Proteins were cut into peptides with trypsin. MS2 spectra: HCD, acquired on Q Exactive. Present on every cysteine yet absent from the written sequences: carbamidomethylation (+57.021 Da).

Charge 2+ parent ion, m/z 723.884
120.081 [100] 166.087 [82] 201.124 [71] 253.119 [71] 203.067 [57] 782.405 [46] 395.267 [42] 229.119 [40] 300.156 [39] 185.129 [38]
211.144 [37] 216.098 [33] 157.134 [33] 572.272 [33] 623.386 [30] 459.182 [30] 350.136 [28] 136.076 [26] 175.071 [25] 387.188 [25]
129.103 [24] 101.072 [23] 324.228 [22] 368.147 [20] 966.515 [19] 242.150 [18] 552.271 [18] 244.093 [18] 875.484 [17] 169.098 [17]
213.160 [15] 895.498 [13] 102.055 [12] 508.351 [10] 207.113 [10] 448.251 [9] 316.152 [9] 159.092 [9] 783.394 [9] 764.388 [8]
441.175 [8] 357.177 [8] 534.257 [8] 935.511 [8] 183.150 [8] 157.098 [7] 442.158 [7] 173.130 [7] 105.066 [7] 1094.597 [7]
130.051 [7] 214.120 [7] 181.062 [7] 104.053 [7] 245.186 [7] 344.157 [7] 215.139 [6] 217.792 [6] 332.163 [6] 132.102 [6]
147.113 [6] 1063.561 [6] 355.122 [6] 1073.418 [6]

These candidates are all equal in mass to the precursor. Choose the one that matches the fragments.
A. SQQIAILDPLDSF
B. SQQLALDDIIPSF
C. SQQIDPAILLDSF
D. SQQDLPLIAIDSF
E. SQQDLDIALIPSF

SQQDLPLIAIDSF (D).

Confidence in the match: confident
What each peak is: {"y1 +F": 166.087, "y2 +S": 253.119, "y3 +D": 368.147, "y5 +AI": 552.271, "y8 +PLI": 875.484, "b2 +SQ": 216.098, "b3 +Q": 344.157, "b4 +D": 459.182, "b5 +L": 572.272, "b7 +PL": 782.405, "b8 +I": 895.498, "b9 +A": 966.515, "y3-18": 350.136, "y5-18": 534.257, "b4-18": 441.175, "b4-17": 442.158, "b7-18": 764.388, "int. IA-28": 157.134, "int. DS-28": 175.071, "int. LP-28": 183.150, "int. IA": 185.129, "int. DL-28": 201.124, "int. DS": 203.067, "int. LP": 211.144, "int. DL": 229.119, "int. QD": 244.093, "int. AID": 300.156, "int. IDS": 316.152, "int. LPL": 324.228, "int. QDL": 357.177, "int. AIDS": 387.188, "int. PLIA": 395.267, "int. PLIAI": 508.351, "imm. Q": 101.072, "imm. F": 120.081}